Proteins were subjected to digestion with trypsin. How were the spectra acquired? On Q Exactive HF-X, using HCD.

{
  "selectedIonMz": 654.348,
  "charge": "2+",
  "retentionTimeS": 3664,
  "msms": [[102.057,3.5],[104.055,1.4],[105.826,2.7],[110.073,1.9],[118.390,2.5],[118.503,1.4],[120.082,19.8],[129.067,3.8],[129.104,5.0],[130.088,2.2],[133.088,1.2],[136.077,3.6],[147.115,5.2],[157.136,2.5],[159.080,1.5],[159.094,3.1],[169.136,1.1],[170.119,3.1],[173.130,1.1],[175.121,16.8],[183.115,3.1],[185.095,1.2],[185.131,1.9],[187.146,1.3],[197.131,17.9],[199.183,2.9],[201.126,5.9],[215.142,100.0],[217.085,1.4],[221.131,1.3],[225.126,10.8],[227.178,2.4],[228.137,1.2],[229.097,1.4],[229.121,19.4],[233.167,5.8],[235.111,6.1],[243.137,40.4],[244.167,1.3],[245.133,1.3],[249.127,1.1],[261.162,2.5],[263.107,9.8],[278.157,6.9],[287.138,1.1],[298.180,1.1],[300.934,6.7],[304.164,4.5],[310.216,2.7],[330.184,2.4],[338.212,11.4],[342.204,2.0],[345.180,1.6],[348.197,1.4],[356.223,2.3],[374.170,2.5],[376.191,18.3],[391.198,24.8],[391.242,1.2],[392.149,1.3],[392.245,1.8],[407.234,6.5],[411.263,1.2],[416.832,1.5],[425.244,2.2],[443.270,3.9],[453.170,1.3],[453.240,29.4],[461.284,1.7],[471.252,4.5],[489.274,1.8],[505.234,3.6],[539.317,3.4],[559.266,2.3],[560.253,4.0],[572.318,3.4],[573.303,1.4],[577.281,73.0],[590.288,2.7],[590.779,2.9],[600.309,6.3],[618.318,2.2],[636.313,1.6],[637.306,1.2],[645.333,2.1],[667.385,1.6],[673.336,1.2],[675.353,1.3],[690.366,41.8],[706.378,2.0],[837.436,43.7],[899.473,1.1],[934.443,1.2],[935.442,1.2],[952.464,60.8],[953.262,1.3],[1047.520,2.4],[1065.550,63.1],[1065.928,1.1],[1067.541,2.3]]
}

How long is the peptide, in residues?
Residues: 10.

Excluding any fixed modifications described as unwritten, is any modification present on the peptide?
Negative.

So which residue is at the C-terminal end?
Arginine, written R.

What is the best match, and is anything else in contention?
EILDFIWSER [90%]

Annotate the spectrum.
102.057 → a1
120.082 → immonium F
159.094 → immonium W
175.121 → y1
199.183 → IL-CO internal
201.126 → LD-CO internal
215.142 → a2
217.085 → SE internal
225.126 → b2-H2O
227.178 → IL internal
229.121 → LD internal
233.167 → FI-CO internal
235.111 → DF-CO internal
243.137 → b2
261.162 → FI internal
263.107 → DF internal
287.138 → y2-NH3
304.164 → y2
338.212 → b3-H2O
342.204 → ILD internal
356.223 → b3
374.170 → y3-NH3
376.191 → LDF internal
391.198 → y3
453.240 → b4-H2O
471.252 → b4
489.274 → ILDF internal
559.266 → y4-H2O
560.253 → y4-NH3
577.281 → y4
600.309 → b5-H2O
618.318 → b5
645.333 → p-H2O++
673.336 → y5-NH3
690.366 → y5
837.436 → y6
899.473 → b7-H2O
935.442 → y7-NH3
952.464 → y7
1065.550 → y8

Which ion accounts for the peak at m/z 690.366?
mz=690.366; ion=y5; description=the last 5 residues (IWSER), charge 1+

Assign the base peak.
The peak at m/z 215.142 is the ion a2, which here means the first 2 residues (EI), charge 1+, minus CO.

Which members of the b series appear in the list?
b2, b3, b4 and b5.

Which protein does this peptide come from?
Uncharacterized protein (RAK27_10650, A0AAW9K620, Carnobacterium maltaromaticum), residues 8 to 17.